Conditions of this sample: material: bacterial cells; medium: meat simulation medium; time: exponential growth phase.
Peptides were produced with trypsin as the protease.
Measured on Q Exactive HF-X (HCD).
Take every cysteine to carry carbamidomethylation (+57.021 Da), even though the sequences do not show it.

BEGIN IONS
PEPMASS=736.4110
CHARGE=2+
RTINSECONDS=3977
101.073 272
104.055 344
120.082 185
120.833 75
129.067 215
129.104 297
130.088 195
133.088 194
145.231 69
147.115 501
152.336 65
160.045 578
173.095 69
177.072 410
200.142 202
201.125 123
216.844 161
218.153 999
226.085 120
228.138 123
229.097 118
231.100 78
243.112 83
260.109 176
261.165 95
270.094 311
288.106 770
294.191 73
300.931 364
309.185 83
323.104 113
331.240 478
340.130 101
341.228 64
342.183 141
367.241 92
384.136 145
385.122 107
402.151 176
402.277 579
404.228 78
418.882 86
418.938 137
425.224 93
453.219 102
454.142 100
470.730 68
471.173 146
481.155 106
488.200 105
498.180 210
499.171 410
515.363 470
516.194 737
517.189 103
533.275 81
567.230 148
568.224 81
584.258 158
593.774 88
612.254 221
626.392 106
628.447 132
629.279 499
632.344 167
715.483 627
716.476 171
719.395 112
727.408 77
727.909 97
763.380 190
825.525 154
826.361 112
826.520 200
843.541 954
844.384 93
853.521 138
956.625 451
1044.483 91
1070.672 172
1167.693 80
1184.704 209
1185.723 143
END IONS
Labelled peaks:
m/z 147.115: y1 +K
m/z 218.153: y2 +A
m/z 331.240: y3 +L
m/z 402.277: y4 +A
m/z 515.363: y5 +L
m/z 628.447: y6 +I
m/z 715.483: y7 +S
m/z 843.541: y8 +Q
m/z 956.625: y9 +I
m/z 1070.672: y10 +N
m/z 160.045: b1 +[Formyl]-M
m/z 288.106: b2 +Q
m/z 402.151: b3 +N
m/z 516.194: b4 +N
m/z 629.279: b5 +I
m/z 129.104: y1-H2O
m/z 130.088: y1-NH3
m/z 200.142: y2-H2O
m/z 201.125: y2-NH3
m/z 825.525: y8-H2O
m/z 826.520: y8-NH3
m/z 1167.693: y11-NH3
m/z 270.094: b2-H2O
m/z 384.136: b3-H2O
m/z 385.122: b3-NH3
m/z 498.180: b4-H2O
m/z 499.171: b4-NH3
m/z 612.254: b5-NH3
m/z 826.361: b7-H2O
m/z 260.109: a2
m/z 488.200: a4
m/z 727.408: precursor-H2O^2
m/z 228.138: int NI
m/z 229.097: int NN
m/z 243.112: int QN
m/z 342.183: int NNI
m/z 101.073: imm(Q)
m/z 104.055: imm(M)
m/z 727.909: precursor-H2O^2 M+1
Peptide call: [Formyl]-MQNNIQSILALAK
Estimated probability: 0.75
Neutral mass: 1470.807 Da